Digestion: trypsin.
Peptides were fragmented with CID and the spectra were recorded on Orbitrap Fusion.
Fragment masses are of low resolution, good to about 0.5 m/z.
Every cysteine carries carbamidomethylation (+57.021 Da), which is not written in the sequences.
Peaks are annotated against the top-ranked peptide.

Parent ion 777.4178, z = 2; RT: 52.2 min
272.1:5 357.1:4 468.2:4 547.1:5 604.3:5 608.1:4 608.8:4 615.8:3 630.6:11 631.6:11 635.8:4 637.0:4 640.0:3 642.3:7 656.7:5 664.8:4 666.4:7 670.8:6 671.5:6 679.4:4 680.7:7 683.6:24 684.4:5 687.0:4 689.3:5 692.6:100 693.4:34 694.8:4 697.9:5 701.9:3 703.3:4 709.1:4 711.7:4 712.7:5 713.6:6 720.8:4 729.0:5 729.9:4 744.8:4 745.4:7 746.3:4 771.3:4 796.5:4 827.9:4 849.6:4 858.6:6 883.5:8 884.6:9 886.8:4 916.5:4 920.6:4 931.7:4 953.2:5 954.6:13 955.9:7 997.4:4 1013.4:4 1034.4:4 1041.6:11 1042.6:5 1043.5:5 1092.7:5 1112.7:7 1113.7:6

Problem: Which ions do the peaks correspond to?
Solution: y4 = 468.2, y6-NH3 = 666.4, y14-H2O²⁺ or y6 = 683.6, y14²⁺ = 692.6, y7 = 796.5, y8 = 883.5, y9 = 954.6, y10 = 1041.6, y10 iso1 = 1042.6, y11 = 1112.7, y11 iso1 = 1113.7

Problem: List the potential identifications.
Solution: AVPSSASASLSQPVPR, probability 99%

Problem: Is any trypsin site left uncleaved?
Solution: No missed cleavages.

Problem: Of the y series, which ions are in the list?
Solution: y4, y7, y8, y9, y10, y11 and y14.